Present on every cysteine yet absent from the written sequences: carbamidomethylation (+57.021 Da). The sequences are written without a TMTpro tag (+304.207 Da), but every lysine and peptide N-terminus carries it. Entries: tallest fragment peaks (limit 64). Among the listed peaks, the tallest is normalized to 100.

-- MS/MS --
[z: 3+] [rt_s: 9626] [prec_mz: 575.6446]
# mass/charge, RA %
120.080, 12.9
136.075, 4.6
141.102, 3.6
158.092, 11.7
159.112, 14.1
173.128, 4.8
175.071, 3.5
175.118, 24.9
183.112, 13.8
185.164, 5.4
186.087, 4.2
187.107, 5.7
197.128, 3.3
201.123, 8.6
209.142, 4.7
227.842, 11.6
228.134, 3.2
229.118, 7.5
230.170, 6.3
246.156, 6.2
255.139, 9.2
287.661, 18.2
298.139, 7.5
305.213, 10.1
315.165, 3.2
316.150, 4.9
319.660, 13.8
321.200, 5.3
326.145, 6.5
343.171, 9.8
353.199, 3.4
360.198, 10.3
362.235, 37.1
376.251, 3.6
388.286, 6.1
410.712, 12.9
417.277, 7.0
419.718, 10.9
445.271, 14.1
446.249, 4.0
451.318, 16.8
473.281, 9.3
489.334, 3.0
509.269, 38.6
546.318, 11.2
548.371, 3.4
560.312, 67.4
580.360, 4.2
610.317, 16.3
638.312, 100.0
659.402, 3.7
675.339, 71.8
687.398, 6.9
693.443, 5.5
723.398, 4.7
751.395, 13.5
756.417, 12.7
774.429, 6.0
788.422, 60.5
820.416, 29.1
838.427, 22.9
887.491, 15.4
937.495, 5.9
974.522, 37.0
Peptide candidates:
1. GM(+15.99)ELSVLDSLNAR, probability 0.99
Modifications: oxidation on M2; Chemical formula: C66[13C]7H126N18[15N]2O25S; Error: +1.2 ppm; Explained intensity: 77%; Protein match: AP-3 complex subunit delta-1 (AP3D1, O14617); Position in protein: 963-975; Observed mass: 1723.912 Da
Peak identities: y1 +R = 175.12; y2 +A = 246.16; y3 +N = 360.20; y4 +L = 473.28; y5 +S = 560.31; y6 +D = 675.34; y7 +L = 788.42; y8 +V = 887.49; y9 +S = 974.52; b1 +G = 362.24; b2 +M(+15.99) = 509.27; b3 +E = 638.31; b4 +L = 751.40; b5 +S = 838.43; b6 +V = 937.50; y1-NH3 = 158.09; y3-NH3 = 343.17; b2-CH4SO = 445.27; b4-CH4SO = 687.40; b5-CH4SO = 774.43; b5-H2O = 820.42; a3 = 610.32; a4 = 723.40; int SV-CO = 159.11; int LS-CO = 173.13; int LS-H2O = 183.11; int NA = 186.09; int SV = 187.11; int LS = 201.12; int LN = 228.13; int LD = 229.12; int LDS-H2O = 298.14; int SLN = 315.17; int LDS = 316.15; whole tag = 305.21

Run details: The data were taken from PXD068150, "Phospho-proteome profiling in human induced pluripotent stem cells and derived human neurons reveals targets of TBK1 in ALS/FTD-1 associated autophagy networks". The analysed material came from Homo sapiens. Conditions of this sample: method: TMTpro 18-plex, Orbitrap HCD MS2. The proteins underwent trypsin digestion. Ion dissociation was performed by HCD.